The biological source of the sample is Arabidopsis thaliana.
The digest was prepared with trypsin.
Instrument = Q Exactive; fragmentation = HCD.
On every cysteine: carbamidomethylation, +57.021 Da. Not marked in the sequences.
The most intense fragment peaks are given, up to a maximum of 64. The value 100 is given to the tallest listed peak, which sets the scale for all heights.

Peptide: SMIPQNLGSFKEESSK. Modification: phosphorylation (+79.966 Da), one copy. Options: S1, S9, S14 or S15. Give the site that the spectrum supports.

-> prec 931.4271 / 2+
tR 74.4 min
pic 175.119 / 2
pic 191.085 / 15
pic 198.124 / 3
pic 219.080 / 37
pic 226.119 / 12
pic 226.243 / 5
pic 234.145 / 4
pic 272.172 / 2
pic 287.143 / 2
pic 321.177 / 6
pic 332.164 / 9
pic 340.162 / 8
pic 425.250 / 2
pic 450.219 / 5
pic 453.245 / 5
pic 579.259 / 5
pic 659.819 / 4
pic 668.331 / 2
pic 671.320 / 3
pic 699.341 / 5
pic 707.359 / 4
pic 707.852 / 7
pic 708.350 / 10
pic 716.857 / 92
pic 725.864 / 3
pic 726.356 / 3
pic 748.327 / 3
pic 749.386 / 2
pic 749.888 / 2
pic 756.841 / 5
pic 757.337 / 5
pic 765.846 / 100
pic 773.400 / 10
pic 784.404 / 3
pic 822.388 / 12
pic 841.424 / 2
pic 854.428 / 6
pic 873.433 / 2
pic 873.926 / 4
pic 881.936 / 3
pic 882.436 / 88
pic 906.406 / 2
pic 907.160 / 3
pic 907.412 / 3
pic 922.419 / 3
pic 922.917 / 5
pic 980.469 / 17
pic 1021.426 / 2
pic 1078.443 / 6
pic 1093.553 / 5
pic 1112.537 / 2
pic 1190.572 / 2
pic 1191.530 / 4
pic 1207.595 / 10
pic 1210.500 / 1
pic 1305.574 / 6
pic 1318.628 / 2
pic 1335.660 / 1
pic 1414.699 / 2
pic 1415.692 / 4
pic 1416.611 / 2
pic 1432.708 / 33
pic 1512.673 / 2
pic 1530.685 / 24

S9 carries the modification: SMIPQNLGS(ph)FKEESSK. Judged by y3 at 321.177, y5 at 579.259 and y7 at 854.428, the fit is to S9 and not to S14. Localization to S9 is in line with y3 at 321.177, y5 at 579.259 and y7 at 854.428; localization to S15 is not. Evidence: b2 at 219.080, y13^2+ at 765.846 and y13 at 1530.685. Fits S9. Does not fit S1.

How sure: near certain, 99%
Matched peaks: 234.145 -> y2 | 321.177 -> y3 | 450.219 -> y4 | 579.259 -> y5 | 707.359 -> y6 | 854.428 -> y7 | 1021.426 -> y8 | 1078.443 -> y9 | 1191.530 -> y10 | 1305.574 -> y11 | 1530.685 -> y13 | 765.846 -> y13^2+ | 822.388 -> y14^2+ | 219.080 -> b2 | 332.164 -> b3 | 671.320 -> b6 | 784.404 -> b7 | 841.424 -> b8 | 980.469 -> y9-H3PO4 | 1093.553 -> y10-H3PO4 | 1207.595 -> y11-H3PO4 | 1335.660 -> y12-H3PO4 | 1416.611 -> y12-NH3 | 668.331 -> y12-H3PO4^2+ | 1432.708 -> y13-H3PO4 | 1512.673 -> y13-H2O | 716.857 -> y13-H3PO4^2+ | 756.841 -> y13-H2O^2+ | 757.337 -> y13-NH3^2+ | 773.400 -> y14-H3PO4^2+ | 191.085 -> a2 | 882.436 -> prec-H3PO4^2+ | 922.419 -> prec-H2O^2+ | 922.917 -> prec-NH3^2+ | 198.124 -> internal-PQ-CO | 226.119 -> internal-PQ | 340.162 -> internal-PQN | 453.245 -> internal-IPQN